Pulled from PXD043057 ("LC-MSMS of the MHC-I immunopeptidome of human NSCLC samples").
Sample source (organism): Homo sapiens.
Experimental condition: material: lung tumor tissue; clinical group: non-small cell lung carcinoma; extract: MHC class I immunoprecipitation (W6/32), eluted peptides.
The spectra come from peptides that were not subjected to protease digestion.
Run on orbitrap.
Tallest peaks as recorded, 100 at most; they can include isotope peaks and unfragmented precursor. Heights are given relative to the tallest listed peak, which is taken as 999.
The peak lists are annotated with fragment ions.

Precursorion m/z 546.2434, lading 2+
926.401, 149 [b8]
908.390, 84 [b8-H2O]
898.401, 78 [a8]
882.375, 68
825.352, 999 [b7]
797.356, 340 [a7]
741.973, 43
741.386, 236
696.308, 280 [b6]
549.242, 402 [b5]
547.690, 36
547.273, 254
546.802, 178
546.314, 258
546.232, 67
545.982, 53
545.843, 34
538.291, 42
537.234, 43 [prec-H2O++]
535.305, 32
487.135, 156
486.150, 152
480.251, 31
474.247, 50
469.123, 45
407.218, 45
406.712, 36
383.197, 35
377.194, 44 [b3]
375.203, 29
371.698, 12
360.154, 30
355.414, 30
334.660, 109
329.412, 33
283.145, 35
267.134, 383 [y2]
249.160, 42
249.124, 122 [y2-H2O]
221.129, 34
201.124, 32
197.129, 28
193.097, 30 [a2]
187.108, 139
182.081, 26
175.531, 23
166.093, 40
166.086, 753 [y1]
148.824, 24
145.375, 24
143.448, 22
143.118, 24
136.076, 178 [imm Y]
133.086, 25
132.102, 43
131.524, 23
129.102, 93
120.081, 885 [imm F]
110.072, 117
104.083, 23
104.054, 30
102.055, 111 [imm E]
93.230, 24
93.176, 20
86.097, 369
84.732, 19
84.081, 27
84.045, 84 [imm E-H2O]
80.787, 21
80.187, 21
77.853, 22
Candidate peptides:
#1 GYRGDFETF - 0.99
Modifications: none; Matched intensity: 59%; Backbone bonds with an ion: 5 of 8; Taxon: Homo sapiens; Residues whose order the peaks leave open: G1-R3, G4-D5